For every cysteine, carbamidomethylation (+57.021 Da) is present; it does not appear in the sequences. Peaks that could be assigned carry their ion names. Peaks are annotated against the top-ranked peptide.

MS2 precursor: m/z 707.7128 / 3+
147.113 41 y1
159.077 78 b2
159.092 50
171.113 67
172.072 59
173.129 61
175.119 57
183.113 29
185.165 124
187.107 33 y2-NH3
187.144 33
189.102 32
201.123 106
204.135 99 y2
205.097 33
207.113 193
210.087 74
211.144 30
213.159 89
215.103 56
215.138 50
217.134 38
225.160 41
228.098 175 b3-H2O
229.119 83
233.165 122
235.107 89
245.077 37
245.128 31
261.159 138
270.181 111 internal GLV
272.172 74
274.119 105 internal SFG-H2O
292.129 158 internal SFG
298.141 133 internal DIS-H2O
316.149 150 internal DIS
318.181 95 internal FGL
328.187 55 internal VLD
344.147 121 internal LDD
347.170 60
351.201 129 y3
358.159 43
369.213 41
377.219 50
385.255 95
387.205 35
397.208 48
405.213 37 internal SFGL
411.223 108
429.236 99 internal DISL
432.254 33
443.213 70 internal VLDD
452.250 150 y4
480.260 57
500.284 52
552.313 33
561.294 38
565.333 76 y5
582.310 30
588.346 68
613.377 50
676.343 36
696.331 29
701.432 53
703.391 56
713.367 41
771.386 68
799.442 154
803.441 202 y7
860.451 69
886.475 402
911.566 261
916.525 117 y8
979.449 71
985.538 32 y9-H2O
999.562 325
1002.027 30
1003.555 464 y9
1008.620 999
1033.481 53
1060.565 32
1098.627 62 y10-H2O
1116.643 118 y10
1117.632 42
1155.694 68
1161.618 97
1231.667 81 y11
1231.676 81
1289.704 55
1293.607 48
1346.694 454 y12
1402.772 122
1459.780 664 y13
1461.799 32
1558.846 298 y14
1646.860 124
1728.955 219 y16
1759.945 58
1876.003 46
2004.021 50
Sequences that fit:
- ASSFGLVLDDISLTHLTFGK [very strong]
Mods: none
Calculated monoisotopic mass: 2120.1154 Da
Precursor mass error: +0.6 ppm
Bonds covered: 15 of 19
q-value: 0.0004
Protein: Prohibitin (NEMVEDRAFT_v1g177481, A7RG85)

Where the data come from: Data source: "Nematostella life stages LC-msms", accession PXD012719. The origin of the sample is Nematostella vectensis. The protein sample was treated with trypsin for digestion. Instrument: Q Exactive. Where isotope peaks gave a fragment's charge, it was converted to its singly charged m/z.